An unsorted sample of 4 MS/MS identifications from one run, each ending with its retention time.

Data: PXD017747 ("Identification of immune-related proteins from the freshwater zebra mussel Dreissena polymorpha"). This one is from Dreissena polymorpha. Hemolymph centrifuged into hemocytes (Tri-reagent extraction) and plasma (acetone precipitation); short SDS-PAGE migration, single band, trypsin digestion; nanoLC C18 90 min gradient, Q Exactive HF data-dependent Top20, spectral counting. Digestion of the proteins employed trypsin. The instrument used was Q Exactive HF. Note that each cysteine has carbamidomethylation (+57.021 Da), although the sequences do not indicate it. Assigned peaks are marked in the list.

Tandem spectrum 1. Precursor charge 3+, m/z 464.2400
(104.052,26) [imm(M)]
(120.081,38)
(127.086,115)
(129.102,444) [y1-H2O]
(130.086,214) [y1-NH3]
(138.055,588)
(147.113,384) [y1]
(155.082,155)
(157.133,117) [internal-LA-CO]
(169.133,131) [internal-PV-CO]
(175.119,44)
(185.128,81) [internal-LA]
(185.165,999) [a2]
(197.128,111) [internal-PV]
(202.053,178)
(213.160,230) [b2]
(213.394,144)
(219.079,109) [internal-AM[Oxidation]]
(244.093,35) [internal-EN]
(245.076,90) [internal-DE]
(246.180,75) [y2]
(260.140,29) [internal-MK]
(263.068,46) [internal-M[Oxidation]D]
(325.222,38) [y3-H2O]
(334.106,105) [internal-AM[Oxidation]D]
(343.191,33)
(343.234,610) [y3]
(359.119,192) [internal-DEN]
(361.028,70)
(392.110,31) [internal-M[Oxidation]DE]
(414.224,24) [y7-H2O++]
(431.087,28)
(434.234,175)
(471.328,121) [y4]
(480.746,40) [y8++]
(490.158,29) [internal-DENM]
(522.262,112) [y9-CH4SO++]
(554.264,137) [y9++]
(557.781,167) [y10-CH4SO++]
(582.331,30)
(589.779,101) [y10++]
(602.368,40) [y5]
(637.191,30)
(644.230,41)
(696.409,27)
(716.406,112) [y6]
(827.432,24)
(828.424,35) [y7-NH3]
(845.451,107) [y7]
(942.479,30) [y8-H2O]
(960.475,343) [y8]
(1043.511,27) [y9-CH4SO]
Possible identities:
1. VLAM[Oxidation]DENMKPVK [0.99]
Recorded at 28.9 min

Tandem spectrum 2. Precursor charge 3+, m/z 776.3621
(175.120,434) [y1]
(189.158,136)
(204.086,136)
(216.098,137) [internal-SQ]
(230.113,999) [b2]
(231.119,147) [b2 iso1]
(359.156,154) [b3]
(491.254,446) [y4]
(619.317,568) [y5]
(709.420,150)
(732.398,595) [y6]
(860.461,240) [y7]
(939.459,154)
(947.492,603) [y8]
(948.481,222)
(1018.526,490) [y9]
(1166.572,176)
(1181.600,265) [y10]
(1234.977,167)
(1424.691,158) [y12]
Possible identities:
1. TQEAEESKNEYASQLQTTNR [0.99]
Recorded at 32.3 min

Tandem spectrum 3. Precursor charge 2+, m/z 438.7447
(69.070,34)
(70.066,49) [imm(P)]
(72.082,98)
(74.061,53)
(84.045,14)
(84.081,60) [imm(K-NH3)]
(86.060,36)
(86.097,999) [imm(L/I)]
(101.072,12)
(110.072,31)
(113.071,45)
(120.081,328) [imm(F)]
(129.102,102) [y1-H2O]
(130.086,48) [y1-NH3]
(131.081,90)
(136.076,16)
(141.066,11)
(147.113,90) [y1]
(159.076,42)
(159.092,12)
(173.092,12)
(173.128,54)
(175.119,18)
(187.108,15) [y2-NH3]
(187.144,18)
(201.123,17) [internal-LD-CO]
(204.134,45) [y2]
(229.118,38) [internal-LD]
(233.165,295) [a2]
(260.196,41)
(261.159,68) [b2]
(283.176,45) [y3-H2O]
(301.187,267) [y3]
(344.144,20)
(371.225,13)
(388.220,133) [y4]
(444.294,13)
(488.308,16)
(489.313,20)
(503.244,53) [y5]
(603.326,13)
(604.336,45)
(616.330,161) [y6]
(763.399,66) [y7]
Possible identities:
1. IFLDSPGK [0.99]
Recorded at 46.1 min

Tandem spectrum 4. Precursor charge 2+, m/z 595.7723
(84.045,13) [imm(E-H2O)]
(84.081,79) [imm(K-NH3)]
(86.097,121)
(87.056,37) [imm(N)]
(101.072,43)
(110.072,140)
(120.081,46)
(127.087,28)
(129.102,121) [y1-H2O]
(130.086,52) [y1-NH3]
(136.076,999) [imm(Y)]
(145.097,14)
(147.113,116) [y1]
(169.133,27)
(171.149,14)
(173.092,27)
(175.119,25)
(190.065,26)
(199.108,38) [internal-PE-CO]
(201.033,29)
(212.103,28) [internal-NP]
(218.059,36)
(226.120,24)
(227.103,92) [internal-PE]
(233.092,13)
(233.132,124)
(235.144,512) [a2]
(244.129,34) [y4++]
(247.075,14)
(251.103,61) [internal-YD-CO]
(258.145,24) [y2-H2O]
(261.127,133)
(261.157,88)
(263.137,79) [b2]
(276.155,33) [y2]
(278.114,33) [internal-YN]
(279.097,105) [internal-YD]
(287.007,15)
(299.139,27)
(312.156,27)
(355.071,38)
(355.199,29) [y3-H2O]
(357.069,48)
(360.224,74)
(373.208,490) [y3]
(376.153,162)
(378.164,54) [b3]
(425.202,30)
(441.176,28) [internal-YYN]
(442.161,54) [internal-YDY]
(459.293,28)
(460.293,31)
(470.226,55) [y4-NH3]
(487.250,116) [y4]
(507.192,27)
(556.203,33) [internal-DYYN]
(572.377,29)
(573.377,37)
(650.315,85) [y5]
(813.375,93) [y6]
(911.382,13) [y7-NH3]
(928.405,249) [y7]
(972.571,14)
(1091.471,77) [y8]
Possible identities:
1. VYDYYNPEK [0.99]
Recorded at 40.9 min